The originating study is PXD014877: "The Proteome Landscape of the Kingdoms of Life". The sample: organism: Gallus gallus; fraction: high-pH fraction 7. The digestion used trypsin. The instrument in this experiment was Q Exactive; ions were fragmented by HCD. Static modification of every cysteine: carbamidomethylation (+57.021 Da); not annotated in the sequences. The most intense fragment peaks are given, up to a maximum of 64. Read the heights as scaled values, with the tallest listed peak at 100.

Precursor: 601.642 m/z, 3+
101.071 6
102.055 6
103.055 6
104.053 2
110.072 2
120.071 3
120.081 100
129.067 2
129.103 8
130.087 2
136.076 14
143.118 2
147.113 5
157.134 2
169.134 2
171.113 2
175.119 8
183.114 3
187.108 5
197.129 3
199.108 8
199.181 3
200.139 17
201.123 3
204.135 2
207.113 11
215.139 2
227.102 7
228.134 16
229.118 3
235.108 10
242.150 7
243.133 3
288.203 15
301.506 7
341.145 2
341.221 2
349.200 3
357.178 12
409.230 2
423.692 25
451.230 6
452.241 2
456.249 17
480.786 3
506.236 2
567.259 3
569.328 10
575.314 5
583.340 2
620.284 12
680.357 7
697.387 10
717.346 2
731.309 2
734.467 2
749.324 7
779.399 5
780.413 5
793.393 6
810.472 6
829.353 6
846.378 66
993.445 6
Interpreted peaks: 147.113 [y1], 204.135 [y2], 506.236 [y5], 620.284 [y6], 749.324 [y7], 846.378 [y8], 423.692 [y8++], 993.445 [y9], 228.134 [b2], 357.178 [b3], 456.249 [b4], 569.328 [b5], 697.387 [b6], 810.472 [b7], 129.103 [y1-H2O], 130.087 [y1-NH3], 187.108 [y2-NH3], 731.309 [y7-H2O], 829.353 [y8-NH3], 680.357 [b6-NH3], 200.139 [a2], 199.108 [PE-CO internal], 201.123 [EV-CO internal], 215.139 [LE-CO internal], 227.102 [PE internal], 229.118 [EV internal], 242.150 [IQ internal], 243.133 [LE internal], 341.145 [PEN internal], 341.221 [VIQ internal], 101.071 [immonium Q], 102.055 [immonium E], 104.053 [immonium M], 120.081 [immonium F]
Candidates: {"NLEVIQLFPENGNMGK": 0.99}
Modifications: none; Formula: C79H127N21O25S; Monoisotopic mass: 1801.9033 Da; Bond coverage: 12 of 15; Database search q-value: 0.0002; Neutral mass: 1801.904 Da